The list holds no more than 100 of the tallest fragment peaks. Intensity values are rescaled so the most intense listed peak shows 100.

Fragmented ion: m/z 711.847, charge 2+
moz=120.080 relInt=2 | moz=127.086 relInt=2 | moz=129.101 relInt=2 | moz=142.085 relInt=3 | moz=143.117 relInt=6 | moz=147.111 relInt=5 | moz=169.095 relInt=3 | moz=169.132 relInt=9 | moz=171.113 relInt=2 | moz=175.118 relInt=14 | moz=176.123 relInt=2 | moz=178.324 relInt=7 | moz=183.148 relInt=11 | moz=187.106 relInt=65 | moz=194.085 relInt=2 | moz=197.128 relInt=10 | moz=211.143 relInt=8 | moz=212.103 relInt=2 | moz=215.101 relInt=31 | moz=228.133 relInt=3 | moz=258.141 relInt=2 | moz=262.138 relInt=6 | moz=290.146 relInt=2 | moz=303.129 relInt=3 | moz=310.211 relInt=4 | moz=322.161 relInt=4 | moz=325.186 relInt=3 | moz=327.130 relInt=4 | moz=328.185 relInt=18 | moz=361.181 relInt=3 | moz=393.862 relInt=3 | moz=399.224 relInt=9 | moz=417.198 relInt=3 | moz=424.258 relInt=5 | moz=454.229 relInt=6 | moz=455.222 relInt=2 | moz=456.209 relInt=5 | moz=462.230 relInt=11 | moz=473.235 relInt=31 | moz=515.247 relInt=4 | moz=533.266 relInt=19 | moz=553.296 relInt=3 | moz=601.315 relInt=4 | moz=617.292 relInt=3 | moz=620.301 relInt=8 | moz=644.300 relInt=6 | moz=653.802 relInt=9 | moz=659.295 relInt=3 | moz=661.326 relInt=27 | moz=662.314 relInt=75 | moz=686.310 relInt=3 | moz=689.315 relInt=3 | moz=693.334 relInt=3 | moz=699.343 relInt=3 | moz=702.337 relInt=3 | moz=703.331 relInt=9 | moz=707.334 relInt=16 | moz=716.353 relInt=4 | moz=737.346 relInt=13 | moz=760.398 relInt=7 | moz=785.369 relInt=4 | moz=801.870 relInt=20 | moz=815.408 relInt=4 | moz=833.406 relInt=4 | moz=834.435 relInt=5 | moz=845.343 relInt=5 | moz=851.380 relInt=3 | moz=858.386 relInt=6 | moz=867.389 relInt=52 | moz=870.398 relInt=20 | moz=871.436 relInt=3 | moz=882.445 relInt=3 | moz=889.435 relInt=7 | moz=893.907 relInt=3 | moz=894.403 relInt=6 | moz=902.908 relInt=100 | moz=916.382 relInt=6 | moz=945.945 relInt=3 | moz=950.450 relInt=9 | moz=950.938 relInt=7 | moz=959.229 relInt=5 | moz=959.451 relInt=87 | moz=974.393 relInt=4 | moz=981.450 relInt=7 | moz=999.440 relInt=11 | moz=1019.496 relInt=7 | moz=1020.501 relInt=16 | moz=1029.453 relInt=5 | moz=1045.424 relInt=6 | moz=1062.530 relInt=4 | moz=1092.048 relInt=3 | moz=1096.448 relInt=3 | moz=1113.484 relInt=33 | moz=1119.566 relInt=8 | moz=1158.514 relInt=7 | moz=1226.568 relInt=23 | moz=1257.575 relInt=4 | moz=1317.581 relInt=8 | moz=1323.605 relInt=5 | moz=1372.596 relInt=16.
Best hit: VPLNEYSFPNDK
Estimated confidence: 99%
Modifications: none
Chemical formula: C65H95N15O21
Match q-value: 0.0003
Measured neutral mass: 1421.679 Da
Order not fixed by the main ion series: P9-N10
Fragment annotation: 662.314 [y11++]; 1113.484 [y9]; 473.235 [y4]; 1226.568 [y10]; 870.398 [y7]; 707.334 [y6]; 999.440 [y8]; 197.128 [b2]; 703.331 [precursor-NH3++]; 653.802 [y11-NH3++]; 169.132 [a2]; 950.450 [b8]; 620.301 [y5]; 454.229 [PLNE internal]; 262.138 [y2]; 147.111 [y1]; 456.209 [y4-NH3]; 424.258 [b4]; 1323.605 [y11]; 785.369 [b7-H2O]; 327.130 [PND internal]; 716.353 [b6]; 310.211 [b3]; 617.292 [PLNEY internal]; 325.186 [PLN internal]; 553.296 [b5]; 1096.448 [y9-NH3]; 689.315 [y6-H2O]; 699.343 [b6-NH3]; 455.222 [y4-H2O]; 129.101 [y1-H2O]; 120.080 [imm F]

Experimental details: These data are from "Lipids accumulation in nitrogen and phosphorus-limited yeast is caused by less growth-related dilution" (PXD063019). Species in the dataset: Yarrowia lipolytica and Rhodotorula toruloides. Recorded for this sample: strain: IFO0880; material: cells; method: label-free data-dependent acquisition, Orbitrap Fusion Lumos. Digestion: trypsin. Fragmented using HCD.